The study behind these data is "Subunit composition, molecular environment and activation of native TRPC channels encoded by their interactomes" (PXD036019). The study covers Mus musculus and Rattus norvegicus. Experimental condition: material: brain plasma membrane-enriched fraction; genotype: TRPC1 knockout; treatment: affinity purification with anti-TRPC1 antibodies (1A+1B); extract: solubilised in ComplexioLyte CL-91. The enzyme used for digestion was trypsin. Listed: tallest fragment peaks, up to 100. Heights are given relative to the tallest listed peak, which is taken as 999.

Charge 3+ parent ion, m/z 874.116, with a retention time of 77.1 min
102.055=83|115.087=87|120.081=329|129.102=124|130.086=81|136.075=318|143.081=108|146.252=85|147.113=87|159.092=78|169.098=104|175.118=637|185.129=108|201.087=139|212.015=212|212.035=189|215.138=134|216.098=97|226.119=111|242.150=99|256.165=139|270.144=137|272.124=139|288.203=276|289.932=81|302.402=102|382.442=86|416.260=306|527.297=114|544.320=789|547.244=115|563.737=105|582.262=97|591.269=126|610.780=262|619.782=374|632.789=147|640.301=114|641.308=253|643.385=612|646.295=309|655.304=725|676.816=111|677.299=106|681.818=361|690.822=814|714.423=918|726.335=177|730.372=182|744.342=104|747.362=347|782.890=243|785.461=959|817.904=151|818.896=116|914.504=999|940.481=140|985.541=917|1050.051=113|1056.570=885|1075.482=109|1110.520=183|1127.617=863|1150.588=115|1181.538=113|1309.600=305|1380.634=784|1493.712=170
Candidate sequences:
1. TSVAQT(fo)HLEDAGAAIAAAEAAVQQLR 70%
2. other 30%
Neutral mass: 2619.326 Da
Labelled peaks: 102.055 (immonium E), 115.087 (internal AA-CO), 143.081 (internal AA), 175.118 (y_1), 185.129 (internal AI), 201.087 (internal AE), 242.150 (internal QL), 256.165 (internal AAI), 270.144 (b_3-H2O), 272.124 (internal AAE), 288.203 (y_2), 416.260 (y_3), 527.297 (y_4-NH3), 544.320 (y_4), 547.244 (b_10-NH3++), 582.262 (b_11-H2O++), 591.269 (b_11++), 610.780 (b_12-H2O++), 619.782 (b_12++), 643.385 (y_5), 646.295 (b_13-H2O++), 655.304 (b_13++), 681.818 (b_14-H2O++), 690.822 (b_14++), 714.423 (y_6), 747.362 (b_15++), 782.890 (b_16++), 785.461 (y_7), 914.504 (y_8), 985.541 (y_9), 1056.570 (y_10), 1127.617 (y_11), 1181.538 (b_11), 1309.600 (b_13), 1380.634 (b_14), 1493.712 (b_15)